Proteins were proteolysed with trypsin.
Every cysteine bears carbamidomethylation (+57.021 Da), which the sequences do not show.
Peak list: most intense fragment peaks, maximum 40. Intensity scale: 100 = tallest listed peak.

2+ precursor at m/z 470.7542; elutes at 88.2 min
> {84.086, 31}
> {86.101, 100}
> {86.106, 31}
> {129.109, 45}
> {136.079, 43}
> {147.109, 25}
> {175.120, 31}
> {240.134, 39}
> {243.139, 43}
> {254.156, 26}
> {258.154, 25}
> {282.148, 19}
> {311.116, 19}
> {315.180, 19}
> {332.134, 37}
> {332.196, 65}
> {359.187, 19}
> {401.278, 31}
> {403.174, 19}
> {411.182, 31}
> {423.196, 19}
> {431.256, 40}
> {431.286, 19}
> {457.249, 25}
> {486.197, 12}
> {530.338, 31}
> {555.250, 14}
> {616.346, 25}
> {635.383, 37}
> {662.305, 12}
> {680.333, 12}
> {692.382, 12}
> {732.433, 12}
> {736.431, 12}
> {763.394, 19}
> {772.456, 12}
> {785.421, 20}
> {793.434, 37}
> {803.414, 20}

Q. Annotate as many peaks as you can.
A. {"y3+ +GQK": 332.20, "y4+ +V": 431.26, "y5+ +V": 530.34, "y7+ +LE": 772.46, "b3+ +[Gln->pyro-Glu]-QGL": 282.15, "b4+ +E": 411.18}

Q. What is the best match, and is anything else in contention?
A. [Gln->pyro-Glu]-QGLEVVGQK (confidence 98%)

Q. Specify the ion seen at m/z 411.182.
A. Assignment for m/z 411.182: b4+, i.e. the first 4 residues (QGLE), charge 1+.